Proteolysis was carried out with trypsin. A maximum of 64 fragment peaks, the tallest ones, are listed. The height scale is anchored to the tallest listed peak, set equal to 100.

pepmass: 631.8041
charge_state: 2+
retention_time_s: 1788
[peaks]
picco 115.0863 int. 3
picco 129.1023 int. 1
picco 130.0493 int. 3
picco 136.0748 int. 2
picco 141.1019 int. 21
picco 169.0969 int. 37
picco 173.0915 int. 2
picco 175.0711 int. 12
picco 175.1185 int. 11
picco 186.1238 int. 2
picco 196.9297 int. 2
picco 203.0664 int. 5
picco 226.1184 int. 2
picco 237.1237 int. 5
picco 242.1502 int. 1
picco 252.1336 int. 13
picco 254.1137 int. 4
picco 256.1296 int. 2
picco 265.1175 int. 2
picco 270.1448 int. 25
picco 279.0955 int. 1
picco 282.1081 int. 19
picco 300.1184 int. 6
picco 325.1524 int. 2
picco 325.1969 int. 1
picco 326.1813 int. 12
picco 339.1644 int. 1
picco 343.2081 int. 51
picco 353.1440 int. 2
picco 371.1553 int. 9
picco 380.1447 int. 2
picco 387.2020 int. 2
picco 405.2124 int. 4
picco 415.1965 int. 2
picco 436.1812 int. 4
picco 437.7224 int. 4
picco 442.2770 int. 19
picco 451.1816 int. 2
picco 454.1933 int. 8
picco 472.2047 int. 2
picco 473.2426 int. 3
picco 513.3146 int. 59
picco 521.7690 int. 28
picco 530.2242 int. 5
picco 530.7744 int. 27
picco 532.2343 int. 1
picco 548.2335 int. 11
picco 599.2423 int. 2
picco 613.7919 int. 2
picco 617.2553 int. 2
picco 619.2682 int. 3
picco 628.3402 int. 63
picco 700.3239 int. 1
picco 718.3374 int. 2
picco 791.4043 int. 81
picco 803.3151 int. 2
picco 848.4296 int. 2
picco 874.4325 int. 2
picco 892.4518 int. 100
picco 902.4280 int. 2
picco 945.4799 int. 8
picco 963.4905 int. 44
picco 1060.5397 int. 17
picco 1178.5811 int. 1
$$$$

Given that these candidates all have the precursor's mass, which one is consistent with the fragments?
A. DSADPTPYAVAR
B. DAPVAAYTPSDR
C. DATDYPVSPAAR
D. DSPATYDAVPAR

Answer: D, DSPATYDAVPAR. The b and y ions that match come to 4 for A, 1 for B, 1 for C and 14 for D.

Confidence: 99%
Assignments: [(136.0748, "immonium Y"), (141.1019, "int PA-CO"), (169.0969, "int PA"), (173.0915, "int AT"), (175.0711, "a2"), (175.1185, "y1"), (203.0664, "b2"), (237.1237, "int TY-CO"), (252.1336, "int PAT-H2O"), (256.1296, "int SPA"), (265.1175, "int TY"), (270.1448, "int PAT"), (279.0955, "int YD"), (282.1081, "b3-H2O"), (300.1184, "b3"), (325.1969, "y3-H2O"), (326.1813, "y3-NH3"), (343.2081, "y3"), (353.1440, "b4-H2O"), (371.1553, "b4"), (380.1447, "int TYD"), (387.2020, "y7-H2O++"), (437.7224, "y8-H2O++"), (442.2770, "y4"), (451.1816, "int ATYD"), (454.1933, "b5-H2O"), (472.2047, "b5"), (473.2426, "y9-H2O++"), (513.3146, "y5"), (521.7690, "y10-H2O++"), (530.7744, "y10++"), (548.2335, "int PATYD"), (617.2553, "b6-H2O"), (619.2682, "int PATYDA"), (628.3402, "y6"), (791.4043, "y7"), (803.3151, "b8-H2O"), (892.4518, "y8"), (945.4799, "y9-H2O"), (963.4905, "y9"), (1060.5397, "y10")]